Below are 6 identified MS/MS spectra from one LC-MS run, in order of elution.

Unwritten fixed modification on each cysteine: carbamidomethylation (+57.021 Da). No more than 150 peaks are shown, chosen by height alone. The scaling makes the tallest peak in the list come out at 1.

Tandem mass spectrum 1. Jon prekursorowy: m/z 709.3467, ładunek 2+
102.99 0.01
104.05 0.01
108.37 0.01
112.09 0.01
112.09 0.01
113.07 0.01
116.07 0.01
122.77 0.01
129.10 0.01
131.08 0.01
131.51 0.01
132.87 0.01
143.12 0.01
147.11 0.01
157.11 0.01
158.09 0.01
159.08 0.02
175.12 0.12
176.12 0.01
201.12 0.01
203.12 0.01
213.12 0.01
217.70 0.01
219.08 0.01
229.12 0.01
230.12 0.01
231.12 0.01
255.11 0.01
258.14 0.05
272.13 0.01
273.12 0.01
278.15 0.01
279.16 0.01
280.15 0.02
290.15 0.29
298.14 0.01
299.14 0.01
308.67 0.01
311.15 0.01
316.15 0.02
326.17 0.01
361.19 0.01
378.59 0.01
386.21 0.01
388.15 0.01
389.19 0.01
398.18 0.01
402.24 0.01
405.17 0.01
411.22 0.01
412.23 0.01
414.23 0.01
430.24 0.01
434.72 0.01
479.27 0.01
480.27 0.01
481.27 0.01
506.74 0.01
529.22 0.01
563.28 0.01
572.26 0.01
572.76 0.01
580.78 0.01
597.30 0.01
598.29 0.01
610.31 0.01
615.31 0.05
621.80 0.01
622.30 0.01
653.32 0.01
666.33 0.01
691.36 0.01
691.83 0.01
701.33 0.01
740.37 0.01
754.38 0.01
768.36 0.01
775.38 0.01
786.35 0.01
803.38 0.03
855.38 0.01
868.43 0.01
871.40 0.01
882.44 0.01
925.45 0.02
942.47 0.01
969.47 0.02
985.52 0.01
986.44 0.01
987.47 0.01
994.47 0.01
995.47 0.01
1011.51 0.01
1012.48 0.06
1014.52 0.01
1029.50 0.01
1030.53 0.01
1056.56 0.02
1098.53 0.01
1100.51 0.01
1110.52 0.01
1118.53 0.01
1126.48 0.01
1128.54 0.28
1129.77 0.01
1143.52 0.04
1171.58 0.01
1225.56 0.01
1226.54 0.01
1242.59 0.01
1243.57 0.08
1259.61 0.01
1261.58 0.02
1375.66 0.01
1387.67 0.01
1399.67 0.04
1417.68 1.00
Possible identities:
#1 SAVMSGNRPLDDR	strong, 90%
Calculated mass: 1416.6780 Da
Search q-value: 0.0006
Assignments:
175.12,y1 +R
290.15,y2 +D
405.17,y3 +D
615.31,y5 +PL
386.21,y6²⁺ +R
942.47,y8 +GN
1029.50,y9 +S
580.78,y10²⁺ +M
1259.61,y11 +V
159.08,b2 +SA
258.14,b3 +V
389.19,b4 +M
803.38,b8
1128.54,b11 +PLD
1243.57,b12 +D
157.11,y1-H2O
158.09,y1-NH3
272.13,y2-H2O
273.12,y2-NH3
388.15,y3-NH3
597.30,y5-H2O
598.29,y5-NH3
754.38,y6-NH3
868.43,y7-NH3
434.72,y7-NH3²⁺
925.45,y8-NH3
1012.48,y9-NH3
506.74,y9-NH3²⁺
1143.52,y10-NH3
572.26,y10-NH3²⁺
1242.59,y11-NH3
621.80,y11-NH3²⁺
786.35,b8-NH3
1110.52,b11-H2O
1225.56,b12-H2O
1226.54,b12-NH3
131.08,a2
361.19,a4
775.38,a8
1417.68,p
201.12,int LD-CO
203.12,int VM-CO
219.08,int MS
229.12,int LD
231.12,int VM
326.17,int PLD
104.05,immonium M
112.09,immonium R-NH3
176.12,y1 13C

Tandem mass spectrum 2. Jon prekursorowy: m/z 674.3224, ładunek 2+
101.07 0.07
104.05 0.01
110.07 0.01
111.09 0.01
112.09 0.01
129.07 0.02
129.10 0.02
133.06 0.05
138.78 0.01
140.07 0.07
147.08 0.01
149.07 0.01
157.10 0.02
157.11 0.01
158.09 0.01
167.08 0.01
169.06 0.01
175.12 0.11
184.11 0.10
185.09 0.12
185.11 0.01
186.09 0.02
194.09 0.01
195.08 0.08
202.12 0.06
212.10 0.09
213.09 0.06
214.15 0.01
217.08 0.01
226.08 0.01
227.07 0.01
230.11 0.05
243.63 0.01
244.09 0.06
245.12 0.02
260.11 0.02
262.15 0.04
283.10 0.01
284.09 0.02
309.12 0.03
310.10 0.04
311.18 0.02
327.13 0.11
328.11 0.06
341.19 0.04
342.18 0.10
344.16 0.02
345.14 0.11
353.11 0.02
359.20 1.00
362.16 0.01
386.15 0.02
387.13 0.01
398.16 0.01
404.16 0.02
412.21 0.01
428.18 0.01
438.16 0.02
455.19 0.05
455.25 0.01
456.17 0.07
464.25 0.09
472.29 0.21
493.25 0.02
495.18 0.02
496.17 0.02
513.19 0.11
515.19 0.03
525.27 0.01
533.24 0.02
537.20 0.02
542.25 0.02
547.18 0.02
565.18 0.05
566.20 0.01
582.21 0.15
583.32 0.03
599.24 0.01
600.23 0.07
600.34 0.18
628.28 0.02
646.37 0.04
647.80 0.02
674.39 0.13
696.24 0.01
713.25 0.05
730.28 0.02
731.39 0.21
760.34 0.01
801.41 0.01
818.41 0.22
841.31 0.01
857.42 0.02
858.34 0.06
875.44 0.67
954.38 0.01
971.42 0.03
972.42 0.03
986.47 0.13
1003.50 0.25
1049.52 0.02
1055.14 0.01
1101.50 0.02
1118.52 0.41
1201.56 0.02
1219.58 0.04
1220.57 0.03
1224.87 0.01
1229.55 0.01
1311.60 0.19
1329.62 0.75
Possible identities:
#1 QTDQGSMQIPSR	very strong, 99%
Calculated mass: 1346.6249 Da
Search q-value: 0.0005
Assignments:
175.12,y1 +R
262.15,y2 +S
359.20,y3 +P
472.29,y4 +I
600.34,y5 +Q
731.39,y6 +M
818.41,y7 +S
875.44,y8 +G
1003.50,y9 +Q
1118.52,y10 +D
1219.58,y11 +T
230.11,b2 +QT
345.14,b3 +D
157.11,y1-H2O
158.09,y1-NH3
245.12,y2-NH3
341.19,y3-H2O
342.18,y3-NH3
583.32,y5-NH3
857.42,y8-H2O
986.47,y9-NH3
493.25,y9-H2O²⁺
1101.50,y10-NH3
1201.56,y11-H2O
212.10,b2-H2O
213.09,b2-NH3
327.13,b3-H2O
328.11,b3-NH3
455.19,b4-H2O
456.17,b4-NH3
513.19,b5-NH3
599.24,b6-H2O
600.23,b6-NH3
730.28,b7-H2O
858.34,b8-H2O
971.42,b9-H2O
101.07,a1
202.12,a2
157.10,int PS-CO
167.08,int PS-H2O
185.09,int PS
186.09,int QG
217.08,int TD
244.09,int DQ
260.11,int MQ
404.16,int QGSM
104.05,immonium M
112.09,immonium R-NH3
972.42,b9-H2O 13C

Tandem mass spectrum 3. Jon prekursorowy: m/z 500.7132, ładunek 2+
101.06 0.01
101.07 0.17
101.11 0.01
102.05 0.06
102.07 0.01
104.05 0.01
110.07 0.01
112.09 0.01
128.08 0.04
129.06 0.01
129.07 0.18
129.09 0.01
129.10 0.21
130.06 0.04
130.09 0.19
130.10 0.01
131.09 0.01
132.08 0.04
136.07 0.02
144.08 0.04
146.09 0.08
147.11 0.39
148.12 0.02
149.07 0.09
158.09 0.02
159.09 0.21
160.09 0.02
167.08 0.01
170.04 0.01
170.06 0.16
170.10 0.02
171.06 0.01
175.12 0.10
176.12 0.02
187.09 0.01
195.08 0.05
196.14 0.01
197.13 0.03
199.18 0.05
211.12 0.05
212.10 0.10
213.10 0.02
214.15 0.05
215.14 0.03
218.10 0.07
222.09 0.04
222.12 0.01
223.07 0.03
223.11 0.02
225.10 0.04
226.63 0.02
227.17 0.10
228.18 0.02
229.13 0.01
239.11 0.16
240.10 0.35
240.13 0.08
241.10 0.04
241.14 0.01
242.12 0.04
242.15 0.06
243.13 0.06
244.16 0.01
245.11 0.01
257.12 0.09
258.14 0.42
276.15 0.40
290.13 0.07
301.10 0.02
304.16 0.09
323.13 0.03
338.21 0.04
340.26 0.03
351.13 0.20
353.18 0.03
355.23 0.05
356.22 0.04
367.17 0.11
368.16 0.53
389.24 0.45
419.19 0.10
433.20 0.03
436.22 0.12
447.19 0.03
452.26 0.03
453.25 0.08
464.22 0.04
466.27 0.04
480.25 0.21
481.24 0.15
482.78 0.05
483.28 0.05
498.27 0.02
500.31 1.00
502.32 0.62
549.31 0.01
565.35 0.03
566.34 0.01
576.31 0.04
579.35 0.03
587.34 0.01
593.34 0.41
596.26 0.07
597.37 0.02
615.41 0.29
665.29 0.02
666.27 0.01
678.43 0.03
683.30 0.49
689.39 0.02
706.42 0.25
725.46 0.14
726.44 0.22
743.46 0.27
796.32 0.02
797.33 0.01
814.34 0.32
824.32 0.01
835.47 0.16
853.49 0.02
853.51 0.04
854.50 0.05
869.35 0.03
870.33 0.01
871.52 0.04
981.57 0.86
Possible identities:
#1 WMSYEER	strong, 90%
Calculated mass: 999.4120 Da
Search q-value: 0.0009
Assignments:
175.12,y1 +R
304.16,y2 +E
433.20,y3 +E
596.26,y4 +Y
683.30,y5 +S
814.34,y6 +M
158.09,y1-NH3
665.29,y5-H2O
666.27,y5-NH3
290.13,a2
102.05,immonium E
104.05,immonium M
112.09,immonium R-NH3
136.07,immonium Y
159.09,immonium W
160.09,immonium W 13C
176.12,y1 13C
Probable co-eluting peptide: QQQILLEK/2 at m/z 500.29, with y1 147.11, b2 257.12, y2 276.15, y3 389.24, b4 498.27, y4 502.32, y5 615.41, y6 743.46, y7 871.52

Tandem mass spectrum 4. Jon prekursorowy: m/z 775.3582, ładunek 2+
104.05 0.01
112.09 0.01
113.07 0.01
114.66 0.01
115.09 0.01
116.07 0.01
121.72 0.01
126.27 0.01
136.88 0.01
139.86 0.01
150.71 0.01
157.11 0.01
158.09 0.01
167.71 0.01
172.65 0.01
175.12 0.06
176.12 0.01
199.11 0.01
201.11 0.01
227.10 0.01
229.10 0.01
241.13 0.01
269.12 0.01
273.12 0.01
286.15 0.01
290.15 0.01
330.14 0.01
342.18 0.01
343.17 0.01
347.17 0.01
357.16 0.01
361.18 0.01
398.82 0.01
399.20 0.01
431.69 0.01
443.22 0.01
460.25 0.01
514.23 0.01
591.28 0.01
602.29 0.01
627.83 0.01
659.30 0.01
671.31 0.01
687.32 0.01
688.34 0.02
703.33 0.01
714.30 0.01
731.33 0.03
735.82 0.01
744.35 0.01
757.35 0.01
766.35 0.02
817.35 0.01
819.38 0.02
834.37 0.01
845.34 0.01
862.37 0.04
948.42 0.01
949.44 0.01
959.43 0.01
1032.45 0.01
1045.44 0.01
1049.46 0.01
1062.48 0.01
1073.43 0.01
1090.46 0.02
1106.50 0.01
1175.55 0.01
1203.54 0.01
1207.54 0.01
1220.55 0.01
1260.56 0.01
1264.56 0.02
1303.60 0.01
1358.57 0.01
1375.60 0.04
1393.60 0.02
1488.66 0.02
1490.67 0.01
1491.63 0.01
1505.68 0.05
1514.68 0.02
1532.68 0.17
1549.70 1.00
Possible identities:
#1 REGTGTEMPMIGDR	strong, 90%
Calculated mass: 1548.7025 Da
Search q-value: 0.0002
Assignments:
175.12,y1 +R
290.15,y2 +D
347.17,y3 +G
460.25,y4 +I
591.28,y5 +M
688.34,y6 +P
819.38,y7 +M
948.42,y8 +E
1049.46,y9 +T
1106.50,y10 +G
1207.54,y11 +T
1264.56,y12 +G
1393.60,y13 +E
286.15,b2 +RE
343.17,b3 +G
602.29,b6 +TGT
731.33,b7 +E
862.37,b8 +M
431.69,b8²⁺
959.43,b9 +P
1090.46,b10 +M
1203.54,b11 +I
1260.56,b12 +G
1375.60,b13 +D
157.11,y1-H2O
158.09,y1-NH3
273.12,y2-NH3
330.14,y3-NH3
443.22,y4-NH3
671.31,y6-NH3
1032.45,y9-NH3
269.12,b2-NH3
714.30,b7-NH3
357.16,b7-H2O²⁺
845.34,b8-NH3
1073.43,b10-NH3
1358.57,b13-NH3
834.37,a8
1175.55,a11
766.35,p-H2O²⁺
1549.70,p
104.05,immonium M
112.09,immonium R-NH3
176.12,y1 13C

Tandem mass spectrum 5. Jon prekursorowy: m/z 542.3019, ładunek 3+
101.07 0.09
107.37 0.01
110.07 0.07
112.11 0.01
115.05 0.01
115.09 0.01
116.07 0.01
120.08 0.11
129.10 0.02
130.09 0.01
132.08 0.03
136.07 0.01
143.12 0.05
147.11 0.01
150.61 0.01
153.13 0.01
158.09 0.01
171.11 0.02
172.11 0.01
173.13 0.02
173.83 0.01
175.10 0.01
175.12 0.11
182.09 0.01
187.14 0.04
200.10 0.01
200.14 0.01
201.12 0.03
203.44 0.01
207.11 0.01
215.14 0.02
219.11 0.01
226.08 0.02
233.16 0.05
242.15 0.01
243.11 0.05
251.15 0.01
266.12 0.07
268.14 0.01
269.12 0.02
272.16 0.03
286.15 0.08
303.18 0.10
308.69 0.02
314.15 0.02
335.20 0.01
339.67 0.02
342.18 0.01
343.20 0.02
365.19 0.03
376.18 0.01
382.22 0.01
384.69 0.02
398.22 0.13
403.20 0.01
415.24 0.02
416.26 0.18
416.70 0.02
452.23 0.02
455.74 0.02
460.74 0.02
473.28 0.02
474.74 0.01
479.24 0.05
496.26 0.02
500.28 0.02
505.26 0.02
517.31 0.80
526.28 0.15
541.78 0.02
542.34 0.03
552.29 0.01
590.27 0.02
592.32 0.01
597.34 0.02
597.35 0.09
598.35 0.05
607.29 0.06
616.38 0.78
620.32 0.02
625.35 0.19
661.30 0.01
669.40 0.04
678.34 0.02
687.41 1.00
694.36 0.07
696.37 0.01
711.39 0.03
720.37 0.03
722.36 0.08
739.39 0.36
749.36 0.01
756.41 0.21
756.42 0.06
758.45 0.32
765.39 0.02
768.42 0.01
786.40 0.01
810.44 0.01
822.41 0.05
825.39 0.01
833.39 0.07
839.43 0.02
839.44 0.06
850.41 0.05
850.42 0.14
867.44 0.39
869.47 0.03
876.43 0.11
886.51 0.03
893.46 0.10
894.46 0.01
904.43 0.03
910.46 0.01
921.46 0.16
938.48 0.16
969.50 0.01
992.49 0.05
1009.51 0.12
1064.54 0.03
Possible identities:
#1 FIHQVNQAAVTIQR	very strong, 99%
Calculated mass: 1623.8845 Da
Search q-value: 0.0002
Assignments:
175.12,y1 +R
303.18,y2 +Q
416.26,y3 +I
517.31,y4 +T
616.38,y5 +V
308.69,y5²⁺
687.41,y6 +A
758.45,y7 +A
886.51,y8 +Q
398.22,b3 +FIH
526.28,b4 +Q
625.35,b5 +V
739.39,b6 +N
867.44,b7 +Q
938.48,b8 +A
1009.51,b9 +A
505.26,b9²⁺
158.09,y1-NH3
286.15,y2-NH3
500.28,y4-NH3
669.40,y6-H2O
335.20,y6-H2O²⁺
722.36,b6-NH3
850.42,b7-NH3
921.46,b8-NH3
460.74,b8-H2O²⁺
992.49,b9-NH3
496.26,b9-H2O²⁺
233.16,a2
597.35,a5
711.39,a6
143.12,int AV-CO
171.11,int AV
172.11,int QA-CO
173.13,int VT-CO
187.14,int TI-CO
200.10,int QA
201.12,int VT
215.14,int TI
242.15,int IQ
243.11,int NQ
251.15,int IH
266.12,int HQ
272.16,int AVT
314.15,int NQA
342.18,int QVN
343.20,int TIQ
365.19,int HQV
479.24,int HQVN
101.07,immonium Q
110.07,immonium H
120.08,immonium F
598.35,a5 13C

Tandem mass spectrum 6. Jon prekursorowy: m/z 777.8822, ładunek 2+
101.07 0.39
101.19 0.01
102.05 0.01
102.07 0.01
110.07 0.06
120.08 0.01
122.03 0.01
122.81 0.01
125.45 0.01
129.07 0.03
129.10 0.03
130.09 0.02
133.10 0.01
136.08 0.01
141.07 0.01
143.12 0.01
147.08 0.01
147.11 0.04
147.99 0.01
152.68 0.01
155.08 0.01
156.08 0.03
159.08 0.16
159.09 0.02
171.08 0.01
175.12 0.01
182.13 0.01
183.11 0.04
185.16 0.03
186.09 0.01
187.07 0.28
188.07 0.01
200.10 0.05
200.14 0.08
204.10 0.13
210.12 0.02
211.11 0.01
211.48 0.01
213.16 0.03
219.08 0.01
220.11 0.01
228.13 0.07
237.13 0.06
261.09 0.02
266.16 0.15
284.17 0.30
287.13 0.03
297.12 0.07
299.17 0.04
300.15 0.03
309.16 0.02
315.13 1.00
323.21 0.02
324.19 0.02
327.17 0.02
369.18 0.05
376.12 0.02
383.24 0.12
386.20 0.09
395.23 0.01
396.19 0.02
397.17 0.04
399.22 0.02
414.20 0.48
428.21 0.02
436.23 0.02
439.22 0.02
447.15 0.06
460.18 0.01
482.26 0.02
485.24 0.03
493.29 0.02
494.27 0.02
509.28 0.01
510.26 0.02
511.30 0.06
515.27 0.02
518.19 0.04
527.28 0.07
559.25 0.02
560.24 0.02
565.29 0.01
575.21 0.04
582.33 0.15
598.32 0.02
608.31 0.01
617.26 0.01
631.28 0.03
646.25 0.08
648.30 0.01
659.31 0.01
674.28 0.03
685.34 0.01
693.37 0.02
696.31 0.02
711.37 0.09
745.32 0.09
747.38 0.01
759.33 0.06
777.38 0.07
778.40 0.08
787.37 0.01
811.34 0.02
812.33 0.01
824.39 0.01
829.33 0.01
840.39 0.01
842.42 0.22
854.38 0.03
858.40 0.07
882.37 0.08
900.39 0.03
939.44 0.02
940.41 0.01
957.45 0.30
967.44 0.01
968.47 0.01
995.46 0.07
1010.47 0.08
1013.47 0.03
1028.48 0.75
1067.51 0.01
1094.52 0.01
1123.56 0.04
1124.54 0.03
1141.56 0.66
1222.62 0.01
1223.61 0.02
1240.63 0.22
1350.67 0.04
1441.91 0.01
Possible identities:
#1 DAQVIADMEAQVHK	very strong, 99%
Calculated mass: 1553.7508 Da
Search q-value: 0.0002
Assignments:
147.11,y1 +K
284.17,y2 +H
383.24,y3 +V
511.30,y4 +Q
582.33,y5 +A
711.37,y6 +E
842.42,y7 +M
957.45,y8 +D
1028.48,y9 +A
1141.56,y10 +I
1240.63,y11 +V
187.07,b2 +DA
315.13,b3 +Q
414.20,b4 +V
527.28,b5 +I
598.32,b6 +A
129.10,y1-H2O
130.09,y1-NH3
266.16,y2-H2O
493.29,y4-H2O
494.27,y4-NH3
693.37,y6-H2O
939.44,y8-H2O
940.41,y8-NH3
1010.47,y9-H2O
1123.56,y10-H2O
1124.54,y10-NH3
1222.62,y11-H2O
1223.61,y11-NH3
1350.67,y12-H2O
297.12,b3-H2O
396.19,b4-H2O
397.17,b4-NH3
510.26,b5-NH3
159.08,a2
287.13,a3
386.20,a4
185.16,int VI-CO
200.10,int AQ
200.14,int QV-CO
213.16,int VI
228.13,int QV
237.13,int VH
261.09,int ME
299.17,int AQV
300.15,int IAD
376.12,int DME
399.22,int VIAD
428.21,int EAQV
436.23,int AQVH
447.15,int ADME
460.18,int MEAQ
101.07,immonium Q
102.05,immonium E
110.07,immonium H
102.07,immonium Q 13C
188.07,b2 13C

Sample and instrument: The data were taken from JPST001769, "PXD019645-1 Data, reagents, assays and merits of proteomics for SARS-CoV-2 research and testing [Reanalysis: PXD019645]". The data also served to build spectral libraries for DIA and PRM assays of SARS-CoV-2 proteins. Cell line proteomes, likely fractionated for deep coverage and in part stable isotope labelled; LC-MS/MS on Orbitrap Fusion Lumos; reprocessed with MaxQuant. The protein sample was treated with trypsin for digestion. Instrument of acquisition: Orbitrap Fusion Lumos.